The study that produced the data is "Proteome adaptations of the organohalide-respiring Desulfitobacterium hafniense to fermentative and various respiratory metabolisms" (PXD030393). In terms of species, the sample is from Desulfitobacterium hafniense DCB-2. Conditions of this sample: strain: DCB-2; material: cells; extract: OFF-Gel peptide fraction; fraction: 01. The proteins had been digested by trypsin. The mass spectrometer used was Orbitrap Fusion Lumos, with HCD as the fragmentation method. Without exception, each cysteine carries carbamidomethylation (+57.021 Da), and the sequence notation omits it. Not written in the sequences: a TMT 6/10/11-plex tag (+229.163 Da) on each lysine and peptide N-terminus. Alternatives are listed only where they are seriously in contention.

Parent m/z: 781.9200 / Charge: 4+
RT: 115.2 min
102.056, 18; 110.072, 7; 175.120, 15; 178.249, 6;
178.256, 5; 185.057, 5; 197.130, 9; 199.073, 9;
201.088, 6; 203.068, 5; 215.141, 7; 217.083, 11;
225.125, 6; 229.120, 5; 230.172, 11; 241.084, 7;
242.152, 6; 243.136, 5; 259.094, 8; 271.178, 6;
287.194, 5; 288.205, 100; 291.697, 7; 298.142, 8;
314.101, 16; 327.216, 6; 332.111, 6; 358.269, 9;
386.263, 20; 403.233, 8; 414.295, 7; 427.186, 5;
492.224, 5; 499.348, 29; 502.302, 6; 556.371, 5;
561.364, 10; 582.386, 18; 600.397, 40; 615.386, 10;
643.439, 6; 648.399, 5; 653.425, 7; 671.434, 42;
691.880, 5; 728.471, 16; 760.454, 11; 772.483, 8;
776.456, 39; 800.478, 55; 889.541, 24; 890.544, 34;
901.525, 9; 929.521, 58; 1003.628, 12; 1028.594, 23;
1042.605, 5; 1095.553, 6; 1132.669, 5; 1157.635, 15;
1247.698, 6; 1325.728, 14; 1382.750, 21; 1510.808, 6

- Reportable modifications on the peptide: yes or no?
  Nope.

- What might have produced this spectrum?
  {"GVITAEELDSELQQGPAEHYLLVDIR": "confident"}

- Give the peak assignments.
  175.120 [y(1)], 288.205 [y(2)], 403.233 [y(3)], 502.302 [y(4)], 615.386 [y(5)], 728.471 [y(6)], 1028.594 [y(8)], 1325.728 [y(11)], 1382.750 [y(12)], 691.880 [y(12)++], 1510.808 [y(13)], 287.194 [b(1)], 386.263 [b(2)], 499.348 [b(3)], 600.397 [b(4)], 671.434 [b(5)], 800.478 [b(6)], 929.521 [b(7)], 1042.605 [b(8)], 1157.635 [b(9)], 271.178 [y(2)-NH3], 582.386 [b(4)-H2O], 653.425 [b(5)-H2O], 358.269 [a(2)], 643.439 [a(5)], 772.483 [a(6)], 901.525 [a(7)], 185.057 [DS-H2O internal], 197.130 [IT-H2O internal], 199.073 [SE-H2O internal], 201.088 [AE internal], 203.068 [DS internal], 215.141 [IT internal], 217.083 [SE internal], 225.125 [EL-H2O internal], 229.120 [LD internal], 241.084 [EE-H2O internal], 242.152 [LQ internal], 243.136 [EL internal], 259.094 [EE internal], 298.142 [PAE internal], 314.101 [DSE-H2O internal], 332.111 [DSE internal], 102.056 [immonium E], 110.072 [immonium H], 230.172 [tag ion]

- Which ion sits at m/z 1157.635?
  The signal at m/z 1157.635 corresponds to b(9), namely the first 9 residues (GVITAEELD), charge 1+.

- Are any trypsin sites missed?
  No missed sites.

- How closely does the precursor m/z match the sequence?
  m/z calculated: 781.9146. Resulting error: +7.0 ppm.

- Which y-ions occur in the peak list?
  y1, y2, y3, y4, y5, y6, y8, y11, y12 and y13.